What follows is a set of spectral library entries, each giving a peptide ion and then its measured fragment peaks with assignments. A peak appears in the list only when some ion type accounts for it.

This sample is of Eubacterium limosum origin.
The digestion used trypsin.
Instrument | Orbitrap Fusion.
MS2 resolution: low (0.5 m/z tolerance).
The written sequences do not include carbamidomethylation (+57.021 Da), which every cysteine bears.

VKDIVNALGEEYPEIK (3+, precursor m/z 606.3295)
| 427.4 | 35 | (b8++),
| 482.8 | 43 | (y8++),
| 486.3 | 74 | (y4),
| 487.2 | 32 | (y4 iso1),
| 520.4 | 31 | (b10++),
| 539.4 | 29 | (y9++),
| 555.2 | 32 | (b5),
| 576.0 | 18 | (b11-H2O++),
| 584.8 | 60 | (b11++),
| 600.4 | 17 | (p-H2O+++),
| 631.7 | 16 | (y11++),
| 649.3 | 79 | (y5),
| 650.3 | 22 | (y5 iso1),
| 666.5 | 45 | (b12++),
| 740.4 | 30 | (b7),
| 778.3 | 54 | (y6),
| 779.4 | 57 | (b14++),
| 836.1 | 54 | (b15++),
| 853.5 | 30 | (b8),
| 854.5 | 16 | (b8 iso1),
| 907.4 | 22 | (y7),
| 910.5 | 15 | (b9),
| 964.4 | 100 | (y8),
| 965.4 | 49 | (y8 iso1)
Estimated probability: 99%

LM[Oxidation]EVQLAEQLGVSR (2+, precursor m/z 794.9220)
| 262.3 | 38 | (y2),
| 418.4 | 41 | (y4),
| 489.4 | 27 | (b4),
| 531.3 | 36 | (y5),
| 786.1 | 69 | (p-H2O++),
| 788.5 | 41 | (y7),
| 972.7 | 66 | (y9),
| 1100.7 | 94 | (y10),
| 1101.7 | 34 | (y10 iso1),
| 1171.7 | 65 | (b10),
| 1228.6 | 49 | (b11),
| 1327.8 | 100 | (b12),
| 1328.7 | 68 | (b12 iso1)
Estimated probability: 99%